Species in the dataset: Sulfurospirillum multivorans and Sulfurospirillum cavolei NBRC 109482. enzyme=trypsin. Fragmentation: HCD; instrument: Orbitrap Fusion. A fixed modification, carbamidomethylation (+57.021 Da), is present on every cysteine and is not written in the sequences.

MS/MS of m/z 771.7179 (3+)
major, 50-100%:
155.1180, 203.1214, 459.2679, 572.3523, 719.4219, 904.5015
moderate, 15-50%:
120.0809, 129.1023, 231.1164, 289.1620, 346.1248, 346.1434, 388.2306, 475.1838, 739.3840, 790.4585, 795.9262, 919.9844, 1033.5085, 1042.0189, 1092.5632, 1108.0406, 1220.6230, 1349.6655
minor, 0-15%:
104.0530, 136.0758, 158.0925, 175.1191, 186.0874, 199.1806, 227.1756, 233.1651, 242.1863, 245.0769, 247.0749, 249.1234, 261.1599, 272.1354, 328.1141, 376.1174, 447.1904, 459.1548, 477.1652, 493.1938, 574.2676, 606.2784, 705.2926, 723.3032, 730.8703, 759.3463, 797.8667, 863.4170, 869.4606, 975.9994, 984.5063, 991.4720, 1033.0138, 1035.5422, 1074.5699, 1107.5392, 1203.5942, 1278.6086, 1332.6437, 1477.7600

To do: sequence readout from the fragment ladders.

The precursor's neutral mass is 2312.132 Da, given m/z 771.7179 and charge 3+.

Take water plus a proton (19.018) as the start and read the y series from the C-terminus:
y1 175.1191: +156.1013 = R
y2 289.1620: +114.0429 = N
y3 388.2306: +99.0686 = V
y4 459.2679: +71.0373 = A
y5 572.3523: +113.0844 = L/I
y6 719.4219: +147.0696 = F
y7 790.4585: +71.0366 = A
y8 904.5015: +114.0430 = N
y9 1035.5422: +131.0407 = M
y10 1092.5632: +57.0210 = G
y11 1220.6230: +128.0598 = Q
y12 1349.6655: +129.0425 = E
y13 1477.7600: +128.0945 = K
Step from the last y ion to MH+: 835.38 = an unresolved gap

b ions: N-terminus first, starting mass one proton (1.007):
b2 231.1164: +230.1091 = a gap that fits E + T, or M + V (order open)
b3 346.1434: +115.0270 = D
b4 475.1838: +129.0404 = E
b6 723.3032: +248.1194 = a gap that fits F + T (order open)
b? 1278.6086: +555.3054 = an unresolved gap

Joining the ladders at b 723.3032 and y 1477.7600: 113.08 = L/I

These steps get as far as [gap 230.1091]DE[gap 248.1194]LKEQGMNAFLAVNR, leaving the gaps open. L = Leu or Ile.

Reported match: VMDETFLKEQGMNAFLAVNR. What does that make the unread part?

The gap of 230.1091 is VM, calculated 230.109.
The gap of 248.1194 is TF, calculated 248.116.
Whole peptide: calculated 2312.129 Da, measured 2312.132.

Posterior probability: 0.99
Peak labels:
m/z 104.0530: immonium M
m/z 120.0809: immonium F
m/z 158.0925: y1-NH3
m/z 175.1191: y1
m/z 186.0874: internal QG
m/z 203.1214: a2
m/z 231.1164: b2
m/z 233.1651: internal FL-CO
m/z 242.1863: internal LK
m/z 245.0769: internal DE
m/z 247.0749: internal MD
m/z 249.1234: internal TF
m/z 261.1599: internal FL
m/z 272.1354: y2-NH3
m/z 289.1620: y2
m/z 328.1141: internal DET-H2O
m/z 346.1248: internal DET
m/z 346.1434: b3
m/z 376.1174: internal MDE
m/z 388.2306: y3
m/z 447.1904: a4
m/z 459.2679: y4
m/z 475.1838: b4
m/z 477.1652: internal MDET
m/z 493.1938: internal DETF
m/z 572.3523: y5
m/z 705.2926: b6-H2O
m/z 719.4219: y6
m/z 723.3032: b6
m/z 730.8703: y13-NH3²⁺
m/z 739.3840: y13²⁺
m/z 790.4585: y7
m/z 795.9262: y14²⁺
m/z 797.8667: b14²⁺
m/z 869.4606: y15²⁺
m/z 904.5015: y8
m/z 919.9844: y16²⁺
m/z 975.9994: y17-NH3²⁺
m/z 984.5063: y17²⁺
m/z 1033.0138: y18-H2O²⁺
m/z 1033.5085: y18-NH3²⁺
m/z 1035.5422: y9
m/z 1042.0189: y18²⁺
m/z 1092.5632: y10
m/z 1107.5392: y19²⁺
m/z 1108.0406: y19²⁺ iso1
m/z 1220.6230: y11
m/z 1278.6086: b11
m/z 1332.6437: y12-NH3
m/z 1349.6655: y12
m/z 1477.7600: y13